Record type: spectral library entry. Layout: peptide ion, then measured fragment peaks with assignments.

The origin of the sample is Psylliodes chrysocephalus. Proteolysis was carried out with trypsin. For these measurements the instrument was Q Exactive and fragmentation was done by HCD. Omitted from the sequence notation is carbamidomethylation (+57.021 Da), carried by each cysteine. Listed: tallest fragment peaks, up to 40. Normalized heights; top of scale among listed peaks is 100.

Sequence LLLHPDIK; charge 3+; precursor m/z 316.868
	m/z = 70.066 height = 28.0 label = imm. P
	m/z = 84.081 height = 7.6 label = imm. K-NH3
	m/z = 86.097 height = 99.7 label = imm. L/I
	m/z = 110.072 height = 15.0 label = imm. H
	m/z = 120.081 height = 100.0
	m/z = 129.102 height = 16.7 label = y1-H2O
	m/z = 130.086 height = 7.4 label = y1-NH3
	m/z = 136.075 height = 5.1
	m/z = 147.113 height = 26.8 label = y1
	m/z = 166.061 height = 4.7
	m/z = 169.133 height = 4.4
	m/z = 175.119 height = 15.6
	m/z = 199.180 height = 22.6 label = a2
	m/z = 213.086 height = 5.4
	m/z = 217.134 height = 5.8
	m/z = 223.155 height = 4.6
	m/z = 227.175 height = 5.6 label = b2
	m/z = 233.165 height = 33.4
	m/z = 234.124 height = 4.3
	m/z = 242.666 height = 58.4
	m/z = 244.165 height = 4.4
	m/z = 251.150 height = 15.7
	m/z = 260.197 height = 26.9 label = y2
	m/z = 261.159 height = 6.6
	m/z = 274.186 height = 7.0
	m/z = 288.203 height = 10.9
	m/z = 305.171 height = 11.2 label = y5++
	m/z = 350.146 height = 6.2 label = internal HPD
	m/z = 361.711 height = 4.0 label = y6++
	m/z = 364.234 height = 8.6 label = internal LLH
	m/z = 373.255 height = 44.1
	m/z = 387.270 height = 19.5
	m/z = 463.229 height = 4.2 label = internal LHPD
	m/z = 472.276 height = 14.3 label = y4
	m/z = 484.324 height = 24.7
	m/z = 486.339 height = 13.3
	m/z = 520.324 height = 5.6
	m/z = 521.310 height = 7.0
	m/z = 537.277 height = 13.5
	m/z = 609.334 height = 4.3 label = y5
Confidence: 0.99

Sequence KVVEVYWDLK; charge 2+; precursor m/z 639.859
	m/z = 110.072 height = 15.2
	m/z = 120.081 height = 95.9
	m/z = 129.102 height = 100.0 label = y1-H2O
	m/z = 130.086 height = 10.4 label = y1-NH3
	m/z = 136.076 height = 19.9 label = imm. Y
	m/z = 147.113 height = 26.7 label = y1
	m/z = 175.119 height = 16.2
	m/z = 183.149 height = 25.3
	m/z = 187.144 height = 52.3
	m/z = 211.144 height = 11.8 label = b2-NH3
	m/z = 215.139 height = 39.1
	m/z = 217.137 height = 23.2
	m/z = 219.149 height = 66.9
	m/z = 228.171 height = 11.5 label = b2
	m/z = 235.143 height = 7.8
	m/z = 247.144 height = 10.9
	m/z = 260.197 height = 31.4 label = y2
	m/z = 262.140 height = 15.0
	m/z = 328.223 height = 10.2
	m/z = 340.186 height = 7.1
	m/z = 361.134 height = 10.5
	m/z = 375.223 height = 15.6 label = y3
	m/z = 481.202 height = 9.8
	m/z = 488.309 height = 8.6
	m/z = 561.303 height = 10.5 label = y4
	m/z = 631.346 height = 7.8 label = parent-NH3++
	m/z = 663.826 height = 11.9
	m/z = 724.368 height = 12.4 label = y5
	m/z = 749.326 height = 9.4
	m/z = 820.362 height = 23.3
	m/z = 823.432 height = 10.6 label = y6
	m/z = 835.398 height = 14.4
	m/z = 951.404 height = 25.3
	m/z = 952.463 height = 17.6
	m/z = 1019.515 height = 12.6 label = b8
	m/z = 1051.545 height = 40.8 label = y8
	m/z = 1064.490 height = 24.5
	m/z = 1118.539 height = 8.5
	m/z = 1150.615 height = 12.2 label = y9
	m/z = 1189.576 height = 8.2
Confidence: 0.99

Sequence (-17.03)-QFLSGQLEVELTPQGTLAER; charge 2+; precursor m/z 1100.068
	m/z = 175.119 height = 5.8 label = y1
	m/z = 183.149 height = 4.4
	m/z = 242.150 height = 4.3 label = internal QL
	m/z = 243.132 height = 4.9 label = internal LE
	m/z = 272.171 height = 4.7
	m/z = 273.119 height = 21.5 label = internal SGQ
	m/z = 304.162 height = 4.2 label = y2
	m/z = 372.192 height = 13.3 label = b3
	m/z = 375.199 height = 7.1 label = y3
	m/z = 386.203 height = 8.2 label = internal LSGQ
	m/z = 397.207 height = 8.8
	m/z = 441.144 height = 5.1
	m/z = 441.214 height = 5.8 label = b4-H2O
	m/z = 459.224 height = 19.3 label = b4
	m/z = 488.286 height = 4.8 label = y4
	m/z = 498.232 height = 14.5 label = b5-H2O
	m/z = 515.249 height = 8.2
	m/z = 533.272 height = 9.1
	m/z = 570.292 height = 5.7
	m/z = 614.315 height = 4.5
	m/z = 626.292 height = 6.0 label = b6-H2O
	m/z = 628.329 height = 5.1
	m/z = 644.304 height = 31.7 label = b6
	m/z = 645.299 height = 5.8
	m/z = 646.351 height = 6.0 label = y6
	m/z = 757.388 height = 41.4 label = b7
	m/z = 856.441 height = 5.9
	m/z = 871.463 height = 100.0 label = y8
	m/z = 886.431 height = 17.6 label = b8
	m/z = 972.511 height = 45.7 label = y9
	m/z = 985.496 height = 7.3 label = b9
	m/z = 1085.594 height = 22.8 label = y10
	m/z = 1139.573 height = 21.2
	m/z = 1196.624 height = 4.3 label = y11-H2O
	m/z = 1214.638 height = 38.5 label = y11
	m/z = 1302.639 height = 7.7
	m/z = 1313.707 height = 26.1 label = y12
	m/z = 1424.739 height = 4.6 label = y13-H2O
	m/z = 1442.747 height = 23.3 label = y13
	m/z = 1555.833 height = 12.0 label = y14
Confidence: 0.99

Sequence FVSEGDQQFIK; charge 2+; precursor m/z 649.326
	m/z = 110.072 height = 6.0
	m/z = 120.081 height = 63.1 label = imm. F
	m/z = 129.102 height = 8.7 label = y1-H2O
	m/z = 130.086 height = 4.9 label = y1-NH3
	m/z = 136.076 height = 4.3
	m/z = 147.113 height = 12.2 label = y1
	m/z = 162.332 height = 3.2
	m/z = 162.349 height = 3.6
	m/z = 171.113 height = 4.9
	m/z = 175.119 height = 13.5
	m/z = 189.087 height = 5.3 label = internal SE-CO
	m/z = 203.103 height = 5.7
	m/z = 213.160 height = 1.8
	m/z = 215.138 height = 3.4
	m/z = 217.081 height = 6.4 label = internal SE
	m/z = 219.149 height = 100.0 label = a2
	m/z = 231.097 height = 5.5
	m/z = 242.150 height = 3.1
	m/z = 243.134 height = 4.0
	m/z = 247.144 height = 31.2 label = b2
	m/z = 260.197 height = 3.6 label = y2
	m/z = 272.173 height = 3.3
	m/z = 294.183 height = 2.8
	m/z = 334.177 height = 5.1 label = b3
	m/z = 356.190 height = 26.4
	m/z = 373.219 height = 6.4
	m/z = 407.265 height = 8.4 label = y3
	m/z = 437.203 height = 3.4
	m/z = 455.225 height = 3.6
	m/z = 535.328 height = 2.7 label = y4
	m/z = 576.235 height = 1.8
	m/z = 631.356 height = 4.1
	m/z = 632.340 height = 5.1
	m/z = 645.249 height = 3.4
	m/z = 663.386 height = 4.7 label = y5
	m/z = 835.433 height = 19.7 label = y7
	m/z = 964.477 height = 7.3 label = y8
	m/z = 1051.506 height = 58.5 label = y9
	m/z = 1067.540 height = 7.3
	m/z = 1150.579 height = 3.8 label = y10
Confidence: 0.99

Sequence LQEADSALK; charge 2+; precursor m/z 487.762
	m/z = 70.066 height = 5.8
	m/z = 72.081 height = 10.4
	m/z = 84.081 height = 10.2 label = imm. K-NH3
	m/z = 86.097 height = 100.0 label = imm. L/I
	m/z = 101.071 height = 8.2 label = imm. Q
	m/z = 110.072 height = 5.9
	m/z = 129.102 height = 28.4 label = y1-H2O
	m/z = 130.086 height = 6.2 label = y1-NH3
	m/z = 131.118 height = 37.6
	m/z = 136.076 height = 11.0
	m/z = 147.113 height = 17.1 label = y1
	m/z = 159.113 height = 32.3
	m/z = 173.128 height = 16.8
	m/z = 175.119 height = 8.6
	m/z = 187.108 height = 16.7
	m/z = 187.144 height = 7.8
	m/z = 200.139 height = 8.1
	m/z = 215.139 height = 5.5
	m/z = 225.123 height = 15.5 label = b2-NH3
	m/z = 226.119 height = 7.1
	m/z = 242.150 height = 30.6 label = b2
	m/z = 244.166 height = 9.4
	m/z = 260.196 height = 6.9 label = y2
	m/z = 287.147 height = 6.3
	m/z = 344.659 height = 6.1
	m/z = 378.693 height = 5.9
	m/z = 394.195 height = 13.2
	m/z = 418.268 height = 11.4 label = y4
	m/z = 422.214 height = 23.4 label = y8-H2O++
	m/z = 436.230 height = 6.0
	m/z = 478.256 height = 7.0
	m/z = 478.746 height = 6.7
	m/z = 533.290 height = 6.5 label = y5
	m/z = 573.289 height = 11.1
	m/z = 604.329 height = 13.4 label = y6
	m/z = 688.315 height = 9.6
	m/z = 730.472 height = 6.9
	m/z = 733.374 height = 36.5 label = y7
	m/z = 787.376 height = 7.8
	m/z = 844.405 height = 9.0 label = y8-NH3
Confidence: 0.99